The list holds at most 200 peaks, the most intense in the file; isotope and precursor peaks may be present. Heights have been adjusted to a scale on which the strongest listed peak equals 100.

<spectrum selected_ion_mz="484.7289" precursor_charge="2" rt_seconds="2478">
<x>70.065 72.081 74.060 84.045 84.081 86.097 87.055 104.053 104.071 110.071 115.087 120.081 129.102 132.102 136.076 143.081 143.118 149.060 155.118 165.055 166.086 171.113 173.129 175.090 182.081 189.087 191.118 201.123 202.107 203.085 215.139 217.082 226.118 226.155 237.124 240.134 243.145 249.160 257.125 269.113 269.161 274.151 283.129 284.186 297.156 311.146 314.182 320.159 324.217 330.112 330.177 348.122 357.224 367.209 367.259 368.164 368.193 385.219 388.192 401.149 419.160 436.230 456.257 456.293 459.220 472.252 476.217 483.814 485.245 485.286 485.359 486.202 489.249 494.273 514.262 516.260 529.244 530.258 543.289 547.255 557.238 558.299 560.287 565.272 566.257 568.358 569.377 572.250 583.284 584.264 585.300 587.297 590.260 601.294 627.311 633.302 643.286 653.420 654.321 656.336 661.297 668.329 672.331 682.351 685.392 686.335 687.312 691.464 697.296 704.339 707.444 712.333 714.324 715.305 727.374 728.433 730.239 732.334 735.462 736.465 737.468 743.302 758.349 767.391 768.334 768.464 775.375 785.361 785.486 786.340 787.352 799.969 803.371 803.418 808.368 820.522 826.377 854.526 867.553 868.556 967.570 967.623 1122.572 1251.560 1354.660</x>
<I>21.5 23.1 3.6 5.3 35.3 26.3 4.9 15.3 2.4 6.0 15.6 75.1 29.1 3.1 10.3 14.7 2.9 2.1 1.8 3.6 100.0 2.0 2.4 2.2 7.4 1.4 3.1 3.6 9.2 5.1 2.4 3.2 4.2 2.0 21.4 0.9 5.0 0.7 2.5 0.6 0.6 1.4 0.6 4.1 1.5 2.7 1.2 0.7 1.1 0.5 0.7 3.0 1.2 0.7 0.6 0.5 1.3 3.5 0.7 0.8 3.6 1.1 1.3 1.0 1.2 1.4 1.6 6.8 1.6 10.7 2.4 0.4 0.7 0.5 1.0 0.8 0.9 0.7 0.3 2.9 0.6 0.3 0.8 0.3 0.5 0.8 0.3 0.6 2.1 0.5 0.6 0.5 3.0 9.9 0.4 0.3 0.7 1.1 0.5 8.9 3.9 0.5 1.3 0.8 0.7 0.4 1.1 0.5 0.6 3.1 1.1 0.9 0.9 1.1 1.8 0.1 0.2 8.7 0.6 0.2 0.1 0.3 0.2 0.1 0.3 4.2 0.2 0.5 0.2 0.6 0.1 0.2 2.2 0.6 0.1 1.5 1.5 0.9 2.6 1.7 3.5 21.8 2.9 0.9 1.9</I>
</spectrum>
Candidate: AANKSEMAF (high)
Mods: none
Elemental formula: C41H65N11O14S
Theoretical neutral mass: 967.4433 Da
Mass error: -0.1 ppm
Protein: Melanoma-associated antigen D1 (MAGED1, Q9Y5V3)
Position in protein: 138-146
Protein's organism: Homo sapiens
Precursor neutral mass: 967.443 Da
Stretches of unproven order: none
Fragment annotation:
166.086	y(1)
237.124	y(2)
368.164	y(3)
712.333	y(6)
826.377	y(7)
143.081	b(2)
257.125	b(3)
385.219	b(4)
472.252	b(5)
601.294	b(6)
732.334	b(7)
803.371	b(8)
808.368	y(7)-H2O
367.209	b(4)-H2O
368.193	b(4)-NH3
583.284	b(6)-H2O
584.264	b(6)-NH3
714.324	b(7)-H2O
715.305	b(7)-NH3
785.361	b(8)-H2O
786.340	b(8)-NH3
115.087	a(2)
357.224	a(4)
704.339	a(7)
775.375	a(8)
476.217	parent-NH3++
175.090	MA-CO internal
189.087	SE-CO internal
203.085	MA internal
217.082	SE internal
243.145	NK internal
314.182	ANK internal
330.112	SEM-H2O internal
330.177	NKS internal
348.122	SEM internal
419.160	SEMA internal
459.220	NKSE internal
84.045	E-H2O immonium
84.081	K-NH3 immonium
87.055	N immonium
104.053	M immonium
120.081	F immonium

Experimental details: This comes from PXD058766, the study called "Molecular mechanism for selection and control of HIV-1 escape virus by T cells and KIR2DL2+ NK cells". The study covers Homo sapiens and Human immunodeficiency virus 1. Recorded for this sample: strain: CD4.221-C*12:02; material: B lymphoblastoid cells; treatment: HIV-1 NL4-3 PolV472A infection; genotype: virus Pol V472A mutant; time: 3 days post infection; extract: HLA class I peptides (W6/32 immunoprecipitation); fraction: even fraction pool. Data were acquired on peptides that had not been treated with a protease. The experiment used Q Exactive HF as its mass spectrometer.